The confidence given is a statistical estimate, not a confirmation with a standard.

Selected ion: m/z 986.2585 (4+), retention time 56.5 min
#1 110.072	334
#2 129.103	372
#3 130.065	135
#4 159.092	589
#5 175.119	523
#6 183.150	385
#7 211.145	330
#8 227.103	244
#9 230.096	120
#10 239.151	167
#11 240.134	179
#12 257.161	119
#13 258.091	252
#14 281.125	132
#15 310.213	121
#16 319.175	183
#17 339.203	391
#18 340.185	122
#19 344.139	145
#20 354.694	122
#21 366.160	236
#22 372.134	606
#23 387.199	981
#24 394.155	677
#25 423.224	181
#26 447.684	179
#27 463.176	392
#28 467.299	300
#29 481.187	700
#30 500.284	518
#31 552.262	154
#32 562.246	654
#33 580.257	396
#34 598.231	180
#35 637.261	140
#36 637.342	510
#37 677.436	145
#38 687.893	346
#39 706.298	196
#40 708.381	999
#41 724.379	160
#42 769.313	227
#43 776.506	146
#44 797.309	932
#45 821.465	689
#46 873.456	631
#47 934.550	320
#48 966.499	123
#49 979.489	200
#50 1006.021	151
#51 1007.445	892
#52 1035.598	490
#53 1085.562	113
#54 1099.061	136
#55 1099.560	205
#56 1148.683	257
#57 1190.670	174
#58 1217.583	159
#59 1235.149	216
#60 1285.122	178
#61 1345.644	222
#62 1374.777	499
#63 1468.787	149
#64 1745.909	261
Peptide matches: {"C[+39.9949]LHSVGC[+57.0215]PLPLQKPLVNNWPC[+57.0215]NPELTLIAHLPDR": "moderate"}
Neutral mass: 3941.005 Da
Annotation:
110.072  Imm-H
159.092  Imm-W
175.119  y1
183.150  internal PL-28
211.145  internal PL
227.103  internal PE
230.096  internal C[+57.0215]P-28
257.161  internal QK
258.091  internal C[+57.0215]P
310.213  internal PLV
319.175  y5(2+)
339.203  internal PLQ
340.185  internal PEL
354.694  y6(2+)
366.160  a3
372.134  internal PC[+57.0215]N
387.199  y3
394.155  b3
447.684  b8(2+)
463.176  b4-18
467.299  internal PLQK
481.187  b4
500.284  y4
552.262  a5
562.246  b5-18
580.257  b5
598.231  internal PC[+57.0215]NPE
637.342  y5
677.436  internal PLPLQK
687.893  y12(2+)
708.381  y6
724.379  internal PLVNNW
769.313  a7
797.309  b7
821.465  y7
873.456  y15(2+)
934.550  y8
966.499  y16(2+)
1006.021  b18(2+)
1007.445  b9
1035.598  y9
1099.061  b19(2+)
1099.560  b19(2+) 13C
1148.683  y10
1217.583  b11
1235.149  y21(2+)
1345.644  b12
1374.777  y12
1745.909  y15

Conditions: Source species: Homo sapiens. Digestion enzyme: trypsin. These are HCD spectra acquired on Q Exactive.